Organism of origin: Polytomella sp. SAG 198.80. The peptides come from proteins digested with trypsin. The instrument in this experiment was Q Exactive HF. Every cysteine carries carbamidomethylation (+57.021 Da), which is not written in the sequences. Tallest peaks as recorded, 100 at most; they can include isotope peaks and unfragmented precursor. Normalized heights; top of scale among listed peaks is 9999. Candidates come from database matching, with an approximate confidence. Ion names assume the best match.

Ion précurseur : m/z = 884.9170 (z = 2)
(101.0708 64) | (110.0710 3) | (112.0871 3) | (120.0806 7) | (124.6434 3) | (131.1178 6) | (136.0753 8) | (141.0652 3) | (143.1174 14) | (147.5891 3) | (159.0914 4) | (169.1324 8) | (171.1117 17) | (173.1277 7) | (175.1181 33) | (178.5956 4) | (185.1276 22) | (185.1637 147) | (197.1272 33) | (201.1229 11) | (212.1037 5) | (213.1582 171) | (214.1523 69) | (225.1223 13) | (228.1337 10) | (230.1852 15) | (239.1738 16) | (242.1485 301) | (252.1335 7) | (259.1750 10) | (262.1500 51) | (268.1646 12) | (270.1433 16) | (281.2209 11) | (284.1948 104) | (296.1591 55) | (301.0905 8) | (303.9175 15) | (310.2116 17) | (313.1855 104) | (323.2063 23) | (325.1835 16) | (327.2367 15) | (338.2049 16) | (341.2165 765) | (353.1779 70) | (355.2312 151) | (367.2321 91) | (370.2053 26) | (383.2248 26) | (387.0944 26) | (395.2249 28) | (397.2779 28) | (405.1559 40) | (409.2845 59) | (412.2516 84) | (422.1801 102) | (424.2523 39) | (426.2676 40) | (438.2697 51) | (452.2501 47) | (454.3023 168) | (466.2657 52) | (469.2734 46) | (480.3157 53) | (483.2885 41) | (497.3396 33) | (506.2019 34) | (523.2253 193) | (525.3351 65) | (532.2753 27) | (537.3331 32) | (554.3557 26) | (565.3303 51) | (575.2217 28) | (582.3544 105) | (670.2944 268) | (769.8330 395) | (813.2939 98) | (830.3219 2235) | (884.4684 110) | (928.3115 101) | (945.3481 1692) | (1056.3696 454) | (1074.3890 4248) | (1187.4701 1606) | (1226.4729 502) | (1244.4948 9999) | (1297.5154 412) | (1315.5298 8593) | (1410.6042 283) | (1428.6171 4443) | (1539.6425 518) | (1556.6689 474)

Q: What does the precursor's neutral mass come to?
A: Applying (m/z − 1.00728) × 2 yields 1767.819 Da.

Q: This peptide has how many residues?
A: 15 residues.

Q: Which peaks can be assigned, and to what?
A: 175.1181 = y1 | 262.1500 = y2 | 422.1801 = y3 | 523.2253 = y4 | 670.2944 = y5 | 830.3219 = y6 | 945.3481 = y7 | 1074.3890 = y8 | 1187.4701 = y9 | 1244.4948 = y10 | 1315.5298 = y11 | 1428.6171 = y12 | 1556.6689 = y13 | 213.1582 = b2 | 341.2165 = b3 | 454.3023 = b4 | 525.3351 = b5 | 582.3544 = b6 | 405.1559 = y3-17 | 506.2019 = y4-17 | 813.2939 = y6-17 | 928.3115 = y7-17 | 1056.3696 = y8-18 | 1226.4729 = y10-18 | 1297.5154 = y11-18 | 1410.6042 = y12-18 | 1539.6425 = y13-17 | 769.8330 = y13-18^2 | 323.2063 = b3-18 | 565.3303 = b6-17 | 185.1637 = a2 | 497.3396 = a5 | 143.1174 = internal-GI-28 | 171.1117 = internal-GI | 185.1276 = internal-LA | 214.1523 = internal-LQ-28 | 242.1485 = internal-LQ | 313.1855 = internal-QLA | 355.2312 = internal-LQL | 370.2053 = internal-QLAG | 426.2676 = internal-LQLA | 101.0708 = imm(Q) | 112.0871 = imm(R-17) | 120.0806 = imm(F)

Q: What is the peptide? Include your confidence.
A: VLQLAGIEDCFTCSR, 0.99

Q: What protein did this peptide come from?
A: Small ribosomal subunit protein uS5 (PPAR00522_LOCUS13820, A0A7S0V6W1, Polytomella parva), residues 192 to 206.

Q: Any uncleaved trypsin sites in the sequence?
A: It has none.

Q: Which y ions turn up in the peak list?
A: y1, y2, y3, y4, y5, y6, y7, y8, y9, y10, y11, y12 and y13.

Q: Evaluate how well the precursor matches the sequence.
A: Referenced to the computed m/z of 884.9215, the error is -5.1 ppm.